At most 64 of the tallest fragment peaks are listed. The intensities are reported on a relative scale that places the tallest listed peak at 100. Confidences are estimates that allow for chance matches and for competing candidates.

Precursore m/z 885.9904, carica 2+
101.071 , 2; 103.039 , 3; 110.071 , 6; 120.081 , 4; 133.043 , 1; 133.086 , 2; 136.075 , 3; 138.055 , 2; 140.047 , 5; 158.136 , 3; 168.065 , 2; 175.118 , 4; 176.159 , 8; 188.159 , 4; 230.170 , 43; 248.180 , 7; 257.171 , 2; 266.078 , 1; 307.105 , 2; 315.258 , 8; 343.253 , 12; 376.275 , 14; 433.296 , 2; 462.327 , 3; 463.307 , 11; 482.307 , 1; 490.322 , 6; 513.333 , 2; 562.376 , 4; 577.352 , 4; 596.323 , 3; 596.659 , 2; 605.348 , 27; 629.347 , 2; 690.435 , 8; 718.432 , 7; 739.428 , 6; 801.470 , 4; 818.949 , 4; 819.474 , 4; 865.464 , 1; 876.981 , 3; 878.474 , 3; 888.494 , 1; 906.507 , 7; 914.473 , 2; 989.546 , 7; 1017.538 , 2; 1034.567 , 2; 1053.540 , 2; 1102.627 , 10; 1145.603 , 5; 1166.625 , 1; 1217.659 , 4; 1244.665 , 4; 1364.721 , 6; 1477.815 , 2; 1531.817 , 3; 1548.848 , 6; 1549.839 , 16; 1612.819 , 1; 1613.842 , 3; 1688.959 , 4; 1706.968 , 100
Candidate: (+229.16)-LFDLM(+15.99)SEQVSK(+229.16) (0.99)
Chemical formula: C73[13C]8H133N15[15N]2O24S; Monoisotopic mass: 1769.9639 Da; Precursor mass error: +1.3 ppm; Matched intensity: 49%; Cleavages seen: 10 of 10; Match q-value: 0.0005; Protein match: Vacuolar protein sorting-associated protein 35 (NEMVEDRAFT_v1g161846, A7RRD4); Location: 296-306; Organism: Nematostella vectensis; Neutral mass: 1769.966 Da; Order taken from the database: none
Identified fragments:
101.071 , 2 "imm. Q"; 103.039 , 3 "?"; 110.071 , 6 "?"; 120.081 , 4 "imm. F"; 133.043 , 1 "?"; 133.086 , 2 "?"; 136.075 , 3 "?"; 138.055 , 2 "?"; 140.047 , 5 "?"; 158.136 , 3 "?"; 168.065 , 2 "?"; 175.118 , 4 "?"; 176.159 , 8 "?"; 188.159 , 4 "?"; 230.170 , 43 "tag ion"; 248.180 , 7 "?"; 257.171 , 2 "?"; 266.078 , 1 "?"; 307.105 , 2 "?"; 315.258 , 8 "a1"; 343.253 , 12 "b1"; 376.275 , 14 "y1"; 433.296 , 2 "?"; 462.327 , 3 "a2"; 463.307 , 11 "y2"; 482.307 , 1 "?"; 490.322 , 6 "b2"; 513.333 , 2 "?"; 562.376 , 4 "y3"; 577.352 , 4 "a3"; 596.323 , 3 "?"; 596.659 , 2 "?"; 605.348 , 27 "b3"; 629.347 , 2 "?"; 690.435 , 8 "y4"; 718.432 , 7 "b4"; 739.428 , 6 "?"; 801.470 , 4 "y5-H2O"; 818.949 , 4 "?"; 819.474 , 4 "y5"; 865.464 , 1 "b5"; 876.981 , 3 "precursor-H2O++"; 878.474 , 3 "?"; 888.494 , 1 "y6-H2O"; 906.507 , 7 "y6"; 914.473 , 2 "?"; 989.546 , 7 "y7-CH4SO"; 1017.538 , 2 "b7-CH4SO"; 1034.567 , 2 "?"; 1053.540 , 2 "y7"; 1102.627 , 10 "y8-CH4SO"; 1145.603 , 5 "b8-CH4SO"; 1166.625 , 1 "y8"; 1217.659 , 4 "y9-CH4SO"; 1244.665 , 4 "b9-CH4SO"; 1364.721 , 6 "y10-CH4SO"; 1477.815 , 2 "?"; 1531.817 , 3 "?"; 1548.848 , 6 "?"; 1549.839 , 16 "?"; 1612.819 , 1 "?"; 1613.842 , 3 "?"; 1688.959 , 4 "?"; 1706.968 , 100 "?"

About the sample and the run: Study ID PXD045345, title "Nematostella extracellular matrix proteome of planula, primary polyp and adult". Species: Nematostella vectensis. Recorded for this sample: material: decellularized mesoglea (extracellular matrix). Enzyme: trypsin. The spectra were recorded on Q Exactive.